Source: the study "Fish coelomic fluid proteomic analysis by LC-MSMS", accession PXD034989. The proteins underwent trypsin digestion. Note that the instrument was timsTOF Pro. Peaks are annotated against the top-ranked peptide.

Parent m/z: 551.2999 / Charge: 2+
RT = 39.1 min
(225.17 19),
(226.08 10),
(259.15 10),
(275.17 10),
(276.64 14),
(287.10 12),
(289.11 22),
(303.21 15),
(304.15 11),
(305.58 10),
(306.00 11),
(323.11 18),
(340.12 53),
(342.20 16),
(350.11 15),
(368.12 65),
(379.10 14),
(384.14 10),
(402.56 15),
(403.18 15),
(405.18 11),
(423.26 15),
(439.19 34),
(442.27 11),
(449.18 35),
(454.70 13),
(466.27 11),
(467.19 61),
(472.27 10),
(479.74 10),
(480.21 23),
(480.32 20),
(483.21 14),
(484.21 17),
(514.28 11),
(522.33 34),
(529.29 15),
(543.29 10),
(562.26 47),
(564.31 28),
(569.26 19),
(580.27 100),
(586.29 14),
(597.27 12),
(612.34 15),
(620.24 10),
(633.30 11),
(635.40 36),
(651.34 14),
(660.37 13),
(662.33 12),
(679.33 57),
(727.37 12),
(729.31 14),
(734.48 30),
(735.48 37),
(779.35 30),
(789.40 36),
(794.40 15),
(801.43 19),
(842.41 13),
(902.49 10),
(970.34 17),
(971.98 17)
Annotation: 423.26 y3 +YLK | 522.33 y4 +V | 635.40 y5 +L | 734.48 y6 +V | 368.12 b3 +DDH | 467.19 b4 +V | 580.27 b5 +L | 679.33 b6 +V | 350.11 b3-H2O | 449.18 b4-H2O | 562.26 b5-H2O | 340.12 a3 | 439.19 a4 | 651.34 a6
Hits:
* DDHVLVYLK (confidence 50%)
* DDHVIVYLK (confidence 50%)
I/L variants: identical fragment masses.
Observed mass: 1100.585 Da